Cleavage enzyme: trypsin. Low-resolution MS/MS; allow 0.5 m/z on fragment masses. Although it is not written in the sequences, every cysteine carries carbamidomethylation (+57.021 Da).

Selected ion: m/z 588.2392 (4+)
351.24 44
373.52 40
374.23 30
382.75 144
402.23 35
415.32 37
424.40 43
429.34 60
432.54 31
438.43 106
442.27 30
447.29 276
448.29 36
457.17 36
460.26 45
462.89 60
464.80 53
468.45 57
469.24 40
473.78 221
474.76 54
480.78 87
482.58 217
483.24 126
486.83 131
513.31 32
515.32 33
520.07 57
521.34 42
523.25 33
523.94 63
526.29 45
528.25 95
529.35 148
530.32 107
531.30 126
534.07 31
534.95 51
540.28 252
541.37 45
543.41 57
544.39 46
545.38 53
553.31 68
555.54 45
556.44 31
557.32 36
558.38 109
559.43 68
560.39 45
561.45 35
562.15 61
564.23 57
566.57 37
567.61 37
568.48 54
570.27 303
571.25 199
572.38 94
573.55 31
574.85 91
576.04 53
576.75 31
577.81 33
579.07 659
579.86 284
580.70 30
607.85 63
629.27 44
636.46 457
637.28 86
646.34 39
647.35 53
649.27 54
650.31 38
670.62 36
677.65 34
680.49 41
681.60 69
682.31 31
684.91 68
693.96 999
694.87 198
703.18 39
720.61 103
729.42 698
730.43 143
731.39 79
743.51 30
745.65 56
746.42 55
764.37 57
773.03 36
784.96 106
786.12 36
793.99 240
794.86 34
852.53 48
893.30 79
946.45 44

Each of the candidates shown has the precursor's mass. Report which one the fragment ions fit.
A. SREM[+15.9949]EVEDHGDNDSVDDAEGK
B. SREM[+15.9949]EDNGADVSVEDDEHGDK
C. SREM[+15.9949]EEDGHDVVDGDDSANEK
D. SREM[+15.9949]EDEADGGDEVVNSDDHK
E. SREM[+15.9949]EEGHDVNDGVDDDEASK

The answer is D, SREM[+15.9949]EDEADGGDEVVNSDDHK. Matched b and y ions per candidate: 9 for A, 12 for B, 11 for C, 24 for D and 11 for E.

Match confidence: high, 99%
Matched peaks: {"y13++": 693.96, "y14++": 729.42, "y10++": 579.07, "y12++": 636.46, "y10-H2O++": 570.27, "b7++": 447.29, "b9++": 540.28, "y15++": 793.99, "b6++": 382.75, "y14+++": 486.83, "y15-H2O++": 784.96, "b7": 893.30, "b6": 764.37, "b5": 649.27}